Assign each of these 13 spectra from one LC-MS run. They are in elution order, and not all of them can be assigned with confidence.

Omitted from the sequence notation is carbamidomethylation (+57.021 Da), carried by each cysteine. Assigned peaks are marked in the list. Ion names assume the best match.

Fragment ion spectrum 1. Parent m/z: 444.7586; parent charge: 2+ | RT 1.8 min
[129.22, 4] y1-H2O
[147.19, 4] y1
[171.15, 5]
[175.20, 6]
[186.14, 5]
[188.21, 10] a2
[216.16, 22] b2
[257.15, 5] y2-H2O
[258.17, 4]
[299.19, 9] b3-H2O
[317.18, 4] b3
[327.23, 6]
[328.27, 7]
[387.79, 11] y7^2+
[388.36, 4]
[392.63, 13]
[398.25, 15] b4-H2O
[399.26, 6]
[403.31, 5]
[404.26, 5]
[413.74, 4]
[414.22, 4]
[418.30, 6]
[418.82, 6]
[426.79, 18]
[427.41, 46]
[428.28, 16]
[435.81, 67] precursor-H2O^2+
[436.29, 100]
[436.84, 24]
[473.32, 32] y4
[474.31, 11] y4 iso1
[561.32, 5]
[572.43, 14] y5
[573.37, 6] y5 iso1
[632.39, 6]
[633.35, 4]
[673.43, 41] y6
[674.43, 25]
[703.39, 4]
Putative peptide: NTTVPTKK (fairly high, 90%)

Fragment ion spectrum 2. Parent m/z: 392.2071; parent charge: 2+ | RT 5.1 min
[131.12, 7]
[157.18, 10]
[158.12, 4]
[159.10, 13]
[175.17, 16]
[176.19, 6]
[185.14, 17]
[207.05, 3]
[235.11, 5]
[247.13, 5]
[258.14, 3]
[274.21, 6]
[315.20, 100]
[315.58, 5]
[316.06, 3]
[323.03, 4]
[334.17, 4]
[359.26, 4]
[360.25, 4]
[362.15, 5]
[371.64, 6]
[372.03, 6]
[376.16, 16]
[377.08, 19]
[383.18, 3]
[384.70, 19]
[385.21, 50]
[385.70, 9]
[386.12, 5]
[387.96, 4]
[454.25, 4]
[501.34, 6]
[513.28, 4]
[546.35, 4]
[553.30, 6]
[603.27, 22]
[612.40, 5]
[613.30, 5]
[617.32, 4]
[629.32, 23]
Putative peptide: unassigned

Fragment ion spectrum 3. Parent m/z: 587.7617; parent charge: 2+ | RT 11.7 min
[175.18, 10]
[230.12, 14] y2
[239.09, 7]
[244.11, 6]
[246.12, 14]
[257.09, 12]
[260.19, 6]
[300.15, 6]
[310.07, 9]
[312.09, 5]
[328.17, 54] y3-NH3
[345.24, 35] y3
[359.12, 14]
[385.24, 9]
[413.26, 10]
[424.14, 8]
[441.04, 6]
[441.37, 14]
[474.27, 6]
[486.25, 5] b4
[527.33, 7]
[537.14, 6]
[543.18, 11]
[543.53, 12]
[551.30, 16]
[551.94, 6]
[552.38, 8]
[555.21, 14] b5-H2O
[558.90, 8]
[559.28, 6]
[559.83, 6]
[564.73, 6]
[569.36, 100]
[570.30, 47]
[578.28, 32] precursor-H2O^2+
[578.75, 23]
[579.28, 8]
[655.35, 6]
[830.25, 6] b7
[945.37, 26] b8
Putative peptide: LKDESEQDPN (low, 60%)

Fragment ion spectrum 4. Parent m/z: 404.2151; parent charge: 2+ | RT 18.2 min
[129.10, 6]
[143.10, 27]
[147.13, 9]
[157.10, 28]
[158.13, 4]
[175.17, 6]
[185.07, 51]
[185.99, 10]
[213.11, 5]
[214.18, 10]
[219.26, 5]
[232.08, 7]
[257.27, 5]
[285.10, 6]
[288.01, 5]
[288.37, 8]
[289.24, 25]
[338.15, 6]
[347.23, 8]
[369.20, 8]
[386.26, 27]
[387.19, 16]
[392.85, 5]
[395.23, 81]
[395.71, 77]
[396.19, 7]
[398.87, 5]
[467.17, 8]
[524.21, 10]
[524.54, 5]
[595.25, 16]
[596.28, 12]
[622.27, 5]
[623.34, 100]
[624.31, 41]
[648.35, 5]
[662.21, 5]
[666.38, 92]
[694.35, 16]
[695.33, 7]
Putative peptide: no confident match

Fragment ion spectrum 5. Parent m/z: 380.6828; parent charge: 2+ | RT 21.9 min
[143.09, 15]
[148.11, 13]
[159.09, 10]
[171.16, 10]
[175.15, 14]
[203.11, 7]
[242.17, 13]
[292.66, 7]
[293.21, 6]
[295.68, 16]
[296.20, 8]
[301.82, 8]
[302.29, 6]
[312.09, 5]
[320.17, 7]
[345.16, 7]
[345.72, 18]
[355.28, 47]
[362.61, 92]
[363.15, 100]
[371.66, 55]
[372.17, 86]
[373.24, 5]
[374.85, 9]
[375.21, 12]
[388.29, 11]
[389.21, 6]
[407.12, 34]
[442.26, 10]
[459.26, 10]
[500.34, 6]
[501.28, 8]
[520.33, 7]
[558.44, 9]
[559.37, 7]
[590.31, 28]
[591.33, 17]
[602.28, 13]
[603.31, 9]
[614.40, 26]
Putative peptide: no confident match

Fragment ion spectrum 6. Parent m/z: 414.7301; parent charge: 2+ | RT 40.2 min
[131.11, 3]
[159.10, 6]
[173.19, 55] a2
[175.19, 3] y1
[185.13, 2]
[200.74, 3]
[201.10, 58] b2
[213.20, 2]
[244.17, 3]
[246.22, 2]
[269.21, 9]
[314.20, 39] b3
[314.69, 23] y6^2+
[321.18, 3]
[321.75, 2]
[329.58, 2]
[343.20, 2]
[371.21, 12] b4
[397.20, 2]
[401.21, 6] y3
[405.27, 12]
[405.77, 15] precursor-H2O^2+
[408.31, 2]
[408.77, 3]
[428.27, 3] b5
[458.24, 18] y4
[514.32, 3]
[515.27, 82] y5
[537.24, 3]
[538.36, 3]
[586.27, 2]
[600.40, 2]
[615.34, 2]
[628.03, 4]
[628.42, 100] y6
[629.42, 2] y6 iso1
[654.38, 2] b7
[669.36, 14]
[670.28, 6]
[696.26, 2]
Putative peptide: SLLGGPER (medium, 80%)

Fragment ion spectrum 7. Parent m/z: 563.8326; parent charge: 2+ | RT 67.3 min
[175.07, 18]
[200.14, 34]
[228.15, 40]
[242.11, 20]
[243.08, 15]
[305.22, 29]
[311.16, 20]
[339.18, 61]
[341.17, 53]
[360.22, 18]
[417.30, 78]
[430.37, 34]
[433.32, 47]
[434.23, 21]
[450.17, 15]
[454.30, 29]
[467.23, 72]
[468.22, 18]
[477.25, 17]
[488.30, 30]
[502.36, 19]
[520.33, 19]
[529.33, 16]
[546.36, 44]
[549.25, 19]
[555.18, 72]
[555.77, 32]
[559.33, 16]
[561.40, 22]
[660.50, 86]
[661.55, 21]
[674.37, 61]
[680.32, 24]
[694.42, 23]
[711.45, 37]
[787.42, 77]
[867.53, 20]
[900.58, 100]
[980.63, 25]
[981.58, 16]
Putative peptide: not identified

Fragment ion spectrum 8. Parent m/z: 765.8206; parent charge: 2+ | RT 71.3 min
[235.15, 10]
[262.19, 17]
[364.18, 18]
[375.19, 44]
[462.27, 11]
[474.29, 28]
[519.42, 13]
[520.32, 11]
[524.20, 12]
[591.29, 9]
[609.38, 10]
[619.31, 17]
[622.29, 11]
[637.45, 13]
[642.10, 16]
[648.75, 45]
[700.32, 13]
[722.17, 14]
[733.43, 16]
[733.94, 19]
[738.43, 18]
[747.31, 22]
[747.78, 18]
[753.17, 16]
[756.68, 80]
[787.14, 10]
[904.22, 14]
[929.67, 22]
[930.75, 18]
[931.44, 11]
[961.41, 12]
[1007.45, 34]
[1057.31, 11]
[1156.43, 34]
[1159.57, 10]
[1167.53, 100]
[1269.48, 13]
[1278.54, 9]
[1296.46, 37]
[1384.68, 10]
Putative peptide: unassigned

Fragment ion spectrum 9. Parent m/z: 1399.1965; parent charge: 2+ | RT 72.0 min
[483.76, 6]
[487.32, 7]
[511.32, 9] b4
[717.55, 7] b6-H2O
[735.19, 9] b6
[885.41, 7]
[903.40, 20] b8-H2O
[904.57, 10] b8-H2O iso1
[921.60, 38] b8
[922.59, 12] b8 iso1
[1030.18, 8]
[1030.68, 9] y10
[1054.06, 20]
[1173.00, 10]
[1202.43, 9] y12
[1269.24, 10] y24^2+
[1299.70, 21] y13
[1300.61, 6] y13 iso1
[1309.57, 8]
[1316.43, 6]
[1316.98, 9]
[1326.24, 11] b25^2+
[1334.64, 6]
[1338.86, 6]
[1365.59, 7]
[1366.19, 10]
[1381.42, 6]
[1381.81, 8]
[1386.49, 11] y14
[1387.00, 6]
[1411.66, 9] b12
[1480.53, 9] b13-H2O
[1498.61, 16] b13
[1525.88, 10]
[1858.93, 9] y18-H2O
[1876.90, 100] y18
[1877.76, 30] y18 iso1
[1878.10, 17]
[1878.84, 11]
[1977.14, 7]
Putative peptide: IFLHHSSVPYTESPATGPAITESEVK (fairly high, 90%)

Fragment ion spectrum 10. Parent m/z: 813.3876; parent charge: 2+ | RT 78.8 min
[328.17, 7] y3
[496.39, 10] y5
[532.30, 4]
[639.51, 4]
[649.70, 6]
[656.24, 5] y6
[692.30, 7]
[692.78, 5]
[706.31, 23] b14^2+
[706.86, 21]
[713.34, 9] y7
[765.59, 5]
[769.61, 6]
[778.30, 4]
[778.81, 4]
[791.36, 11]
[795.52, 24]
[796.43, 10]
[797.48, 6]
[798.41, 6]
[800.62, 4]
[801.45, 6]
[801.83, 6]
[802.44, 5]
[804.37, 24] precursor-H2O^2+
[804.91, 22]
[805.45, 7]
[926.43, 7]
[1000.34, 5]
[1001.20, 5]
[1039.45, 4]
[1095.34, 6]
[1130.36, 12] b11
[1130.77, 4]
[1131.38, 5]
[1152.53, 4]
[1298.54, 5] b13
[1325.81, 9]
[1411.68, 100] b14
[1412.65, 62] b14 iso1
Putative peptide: AFAQDSVHGGCPALPV (medium, 80%)

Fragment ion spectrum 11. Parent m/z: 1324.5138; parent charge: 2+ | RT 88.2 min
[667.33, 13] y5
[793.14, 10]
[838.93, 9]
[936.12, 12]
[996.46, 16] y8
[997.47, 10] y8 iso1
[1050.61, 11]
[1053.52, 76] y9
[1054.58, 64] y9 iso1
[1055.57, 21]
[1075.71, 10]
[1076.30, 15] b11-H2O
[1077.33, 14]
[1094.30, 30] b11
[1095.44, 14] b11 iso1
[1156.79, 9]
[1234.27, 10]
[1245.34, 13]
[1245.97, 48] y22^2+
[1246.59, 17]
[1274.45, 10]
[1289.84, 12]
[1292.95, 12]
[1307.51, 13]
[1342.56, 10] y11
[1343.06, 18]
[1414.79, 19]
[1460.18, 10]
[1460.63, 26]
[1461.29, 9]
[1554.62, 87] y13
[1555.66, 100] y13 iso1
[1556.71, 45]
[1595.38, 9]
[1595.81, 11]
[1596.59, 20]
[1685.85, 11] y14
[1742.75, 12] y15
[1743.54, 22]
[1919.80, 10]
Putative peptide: ASPMGDM[Oxidation]AEGMPDCEGPTMYDLEK (low, 50%); alternatively ASPM[Oxidation]GDMAEGMPDCEGPTMYDLEK (low, 40%)
Same sequence; the site is what is uncertain.

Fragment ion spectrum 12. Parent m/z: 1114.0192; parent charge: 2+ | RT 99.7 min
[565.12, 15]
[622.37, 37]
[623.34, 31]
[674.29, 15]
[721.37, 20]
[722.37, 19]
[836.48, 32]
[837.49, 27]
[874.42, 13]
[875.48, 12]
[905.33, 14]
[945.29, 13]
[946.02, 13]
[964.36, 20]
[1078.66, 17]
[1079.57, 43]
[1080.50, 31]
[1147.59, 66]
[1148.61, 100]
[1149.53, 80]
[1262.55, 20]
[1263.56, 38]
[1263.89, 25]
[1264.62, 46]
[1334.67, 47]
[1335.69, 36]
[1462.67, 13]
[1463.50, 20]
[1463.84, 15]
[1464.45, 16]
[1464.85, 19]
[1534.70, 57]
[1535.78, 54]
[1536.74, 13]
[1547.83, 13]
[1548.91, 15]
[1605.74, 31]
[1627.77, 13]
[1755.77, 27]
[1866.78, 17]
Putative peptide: unidentified

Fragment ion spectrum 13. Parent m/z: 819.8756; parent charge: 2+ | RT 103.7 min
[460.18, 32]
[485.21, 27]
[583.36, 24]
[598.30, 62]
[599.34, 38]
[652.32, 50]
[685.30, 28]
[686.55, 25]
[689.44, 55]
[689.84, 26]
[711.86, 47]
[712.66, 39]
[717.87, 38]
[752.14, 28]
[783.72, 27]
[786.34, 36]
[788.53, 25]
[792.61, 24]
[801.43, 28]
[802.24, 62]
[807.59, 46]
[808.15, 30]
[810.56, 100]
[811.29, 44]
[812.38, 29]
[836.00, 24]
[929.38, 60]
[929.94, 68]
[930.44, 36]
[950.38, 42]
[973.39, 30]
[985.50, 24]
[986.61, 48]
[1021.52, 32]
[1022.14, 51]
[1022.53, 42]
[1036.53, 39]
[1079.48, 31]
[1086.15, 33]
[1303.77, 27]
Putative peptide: unassigned

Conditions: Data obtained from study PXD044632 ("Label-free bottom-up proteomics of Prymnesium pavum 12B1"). In terms of species, the sample is from Prymnesium parvum. Sample conditions: strain: 12B1; material: lyophilized cell pellet; extract: tryptic peptides (urea/SDS lysate). enzyme=trypsin. The peptide ions were fragmented by CID; the mass spectrometer was Orbitrap Fusion. Fragment m/z values are accurate only to about 0.5.